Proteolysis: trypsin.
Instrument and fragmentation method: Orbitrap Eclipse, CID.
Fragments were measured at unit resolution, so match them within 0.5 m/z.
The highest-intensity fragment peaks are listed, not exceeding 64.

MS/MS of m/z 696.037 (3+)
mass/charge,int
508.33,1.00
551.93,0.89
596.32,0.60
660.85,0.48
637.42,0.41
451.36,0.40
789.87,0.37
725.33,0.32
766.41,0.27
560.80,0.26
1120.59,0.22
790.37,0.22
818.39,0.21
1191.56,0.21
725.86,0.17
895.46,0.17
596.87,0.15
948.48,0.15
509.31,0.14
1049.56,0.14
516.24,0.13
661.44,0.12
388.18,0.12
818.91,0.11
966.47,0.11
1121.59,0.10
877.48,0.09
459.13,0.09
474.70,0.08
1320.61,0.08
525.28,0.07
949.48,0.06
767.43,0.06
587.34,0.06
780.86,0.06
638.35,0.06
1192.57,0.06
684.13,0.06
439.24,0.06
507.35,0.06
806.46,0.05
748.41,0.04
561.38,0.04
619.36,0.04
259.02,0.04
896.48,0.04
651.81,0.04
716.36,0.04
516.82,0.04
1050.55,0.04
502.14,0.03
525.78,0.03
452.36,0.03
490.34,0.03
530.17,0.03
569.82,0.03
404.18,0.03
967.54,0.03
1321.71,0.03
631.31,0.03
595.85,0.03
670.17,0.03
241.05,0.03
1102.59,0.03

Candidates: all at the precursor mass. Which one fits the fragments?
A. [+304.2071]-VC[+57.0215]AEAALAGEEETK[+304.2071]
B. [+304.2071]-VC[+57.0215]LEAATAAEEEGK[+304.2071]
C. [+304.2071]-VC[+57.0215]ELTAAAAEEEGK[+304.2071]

B

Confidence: 99%
Peak identities:
b1	404.18
y1	451.36
y1 13C	452.36
b6^2 or y6-H2O^2	474.70
y2-H2O	490.34
y2	508.33
y2 13C	509.31
b7-H2O^2	516.24
b7^2	525.28
b8-H2O^2	551.93
b8^2 or y8-H2O^2	560.80
y8^2	569.82
b9-H2O^2	587.34
b9^2	596.32
y3-H2O	619.36
y3	637.42
y3 13C	638.35
b10-H2O^2	651.81
b10^2	660.85
b11-H2O^2	716.36
b11^2	725.33
y4-H2O	748.41
y4	766.41
y4 13C	767.43
b12-H2O^2	780.86
b12^2	789.87
b4	806.46
b13^2	818.39
b5	877.48
y5	895.46
y5 13C	896.48
b6	948.48
y6	966.47
y6 13C	967.54
b7	1049.56
b7 13C	1050.55
b8-H2O	1102.59
b8	1120.59
b8 13C	1121.59
b9 or y9-H2O	1191.56
b10	1320.61
b10 13C	1321.71